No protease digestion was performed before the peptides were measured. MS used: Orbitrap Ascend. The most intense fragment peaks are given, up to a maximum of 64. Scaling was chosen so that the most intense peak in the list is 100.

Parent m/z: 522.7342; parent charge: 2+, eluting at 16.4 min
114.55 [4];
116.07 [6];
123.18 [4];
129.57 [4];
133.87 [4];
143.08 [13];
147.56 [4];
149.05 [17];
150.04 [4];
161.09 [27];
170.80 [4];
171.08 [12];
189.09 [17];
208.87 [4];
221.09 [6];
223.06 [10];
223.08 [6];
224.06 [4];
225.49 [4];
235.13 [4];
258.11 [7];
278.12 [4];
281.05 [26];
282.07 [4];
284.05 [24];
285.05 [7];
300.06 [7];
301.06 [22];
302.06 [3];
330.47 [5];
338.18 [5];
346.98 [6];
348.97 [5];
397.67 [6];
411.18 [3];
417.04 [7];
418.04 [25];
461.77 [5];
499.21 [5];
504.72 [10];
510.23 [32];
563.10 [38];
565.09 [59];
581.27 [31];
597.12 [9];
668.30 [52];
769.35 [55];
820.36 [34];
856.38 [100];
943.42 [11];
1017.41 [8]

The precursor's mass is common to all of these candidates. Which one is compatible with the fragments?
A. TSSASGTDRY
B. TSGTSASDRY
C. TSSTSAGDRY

C

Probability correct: 99%
Assignments:
y_2 338.18
y_4 510.23
y_5 581.27
y_6 668.30
y_7 769.35
y_8 856.38
y_9 943.42
b_2 189.09
b_2-H2O 171.08
b_3-H2O 258.11
a_2 161.09